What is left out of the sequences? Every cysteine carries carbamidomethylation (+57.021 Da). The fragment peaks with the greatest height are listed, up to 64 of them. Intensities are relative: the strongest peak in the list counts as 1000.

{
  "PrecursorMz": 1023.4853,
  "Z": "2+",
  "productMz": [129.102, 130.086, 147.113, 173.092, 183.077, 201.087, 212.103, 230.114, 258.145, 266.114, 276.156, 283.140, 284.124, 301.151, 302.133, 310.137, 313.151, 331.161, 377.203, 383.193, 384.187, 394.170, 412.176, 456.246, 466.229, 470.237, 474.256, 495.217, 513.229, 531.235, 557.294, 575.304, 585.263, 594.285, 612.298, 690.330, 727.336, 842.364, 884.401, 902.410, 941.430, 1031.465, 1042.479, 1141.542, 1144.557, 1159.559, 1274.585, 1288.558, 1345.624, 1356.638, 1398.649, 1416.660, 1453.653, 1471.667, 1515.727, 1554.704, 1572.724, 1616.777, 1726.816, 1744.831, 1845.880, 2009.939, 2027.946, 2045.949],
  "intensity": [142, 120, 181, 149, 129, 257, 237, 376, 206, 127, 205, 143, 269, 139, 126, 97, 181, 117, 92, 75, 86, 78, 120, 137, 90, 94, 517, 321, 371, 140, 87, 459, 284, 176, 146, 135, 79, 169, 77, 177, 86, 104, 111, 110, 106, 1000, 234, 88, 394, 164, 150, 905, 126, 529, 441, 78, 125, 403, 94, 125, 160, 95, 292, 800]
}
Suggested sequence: EATQTVAADTRPDDTPTEK (very strong)
Modifications: none
Calculated monoisotopic mass: 2044.9549 Da
Matched intensity: 82%
Measured neutral mass: 2044.956 Da
Order not fixed by the main ion series: E1-A2, T10-R11, P12-D13
Marked peaks: y10 (1159.559) | y13 (1416.660) | parent (2045.949) | b14 (1471.667) | y4 (474.256) | y5 (575.304) | y14 (1515.727) | y15 (1616.777) | y12 (1345.624) | int. TQ (230.114) | b5-H2O (513.229) | b3-H2O (284.124) | b2 (201.087) | int. TQ-H2O (212.103) | y11 (1274.585) | y2-H2O (258.145) | y2 (276.156) | int. TQT-H2O (313.151) | y1 (147.113) | y8 (902.410) | b13 (1356.638) | y17 (1845.880) | y13-H2O (1398.649) | a2 (173.092) | b6-H2O (612.298) | int. ATQ-H2O (283.140) | y1-H2O (129.102) | int. ATQ (301.151) | y4-H2O (456.246) | y6 (690.330) | b2-H2O (183.077) | b3 (302.133) | b14-H2O (1453.653) | y16 (1744.831) | b15 (1572.724) | y1-NH3 (130.086) | int. TQT (331.161) | y10-H2O (1141.542) | b11 (1144.557) | y16-H2O (1726.816) | int. DTRP (470.237) | y3 (377.203) | y5-H2O (557.294) | b18-H2O++ (941.430) | b14-H2O++ (727.336) | b15-H2O (1554.704) | y8-H2O (884.401)

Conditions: The study covers Spodoptera frugiperda and Trichoplusia ni. Sample details: strain: Sf21; material: cells; extract: tryptic peptides, high pH reversed-phase prefractionated; method: MaxQuant Andromeda peak list, HCD FTMS. Protease used: trypsin. Charge deconvolution was applied to those fragments whose charge was readable.